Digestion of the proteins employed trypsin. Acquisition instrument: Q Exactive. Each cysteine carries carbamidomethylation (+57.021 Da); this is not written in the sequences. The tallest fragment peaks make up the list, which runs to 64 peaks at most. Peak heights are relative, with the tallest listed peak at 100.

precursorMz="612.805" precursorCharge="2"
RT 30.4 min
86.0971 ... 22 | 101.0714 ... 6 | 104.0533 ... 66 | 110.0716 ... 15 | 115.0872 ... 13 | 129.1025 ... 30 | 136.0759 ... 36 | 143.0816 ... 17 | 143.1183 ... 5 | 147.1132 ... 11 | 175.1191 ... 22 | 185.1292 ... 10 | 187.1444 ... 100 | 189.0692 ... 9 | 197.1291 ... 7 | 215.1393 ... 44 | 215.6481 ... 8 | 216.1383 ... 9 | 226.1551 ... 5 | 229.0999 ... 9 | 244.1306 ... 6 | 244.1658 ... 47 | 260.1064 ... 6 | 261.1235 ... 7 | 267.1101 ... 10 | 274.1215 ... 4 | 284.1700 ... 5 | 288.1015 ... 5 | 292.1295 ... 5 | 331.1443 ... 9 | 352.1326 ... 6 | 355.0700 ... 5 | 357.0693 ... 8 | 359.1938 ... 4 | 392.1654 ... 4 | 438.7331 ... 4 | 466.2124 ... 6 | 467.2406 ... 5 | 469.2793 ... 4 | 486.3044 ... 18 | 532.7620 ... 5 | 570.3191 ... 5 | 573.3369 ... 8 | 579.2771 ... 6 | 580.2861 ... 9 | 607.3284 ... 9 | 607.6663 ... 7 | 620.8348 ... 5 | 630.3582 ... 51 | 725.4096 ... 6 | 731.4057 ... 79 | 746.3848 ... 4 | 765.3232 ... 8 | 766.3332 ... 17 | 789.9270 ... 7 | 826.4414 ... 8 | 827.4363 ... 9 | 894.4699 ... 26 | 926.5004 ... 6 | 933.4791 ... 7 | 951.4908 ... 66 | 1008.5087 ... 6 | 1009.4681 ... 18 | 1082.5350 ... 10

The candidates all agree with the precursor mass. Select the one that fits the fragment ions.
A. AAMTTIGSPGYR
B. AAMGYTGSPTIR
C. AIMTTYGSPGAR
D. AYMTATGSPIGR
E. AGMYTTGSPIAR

B, AAMGYTGSPTIR. Matches among the b and y ions: 6 for A, 11 for B, 2 for C, 1 for D and 2 for E.

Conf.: 99%
Annotated peaks: imm. L/I 86.0971, imm. M 104.0533, a2+ 115.0872, imm. Y 136.0759, b2+ 143.0816, y1+ 175.1191, int. TI-CO 187.1444, int. MG 189.0692, int. TI-H2O 197.1291, int. TI 215.1393, int. AMG 260.1064, b3+ 274.1215, b4+ 331.1443, int. MGY 352.1326, y8-H2O++ 438.7331, y9-H2O++ 467.2406, y4-NH3+ 469.2793, y4+ 486.3044, y10-H2O++ 532.7620, y5+ 573.3369, y6+ 630.3582, y7+ 731.4057, y8+ 894.4699, y9-H2O+ 933.4791, y9+ 951.4908, y10+ 1082.5350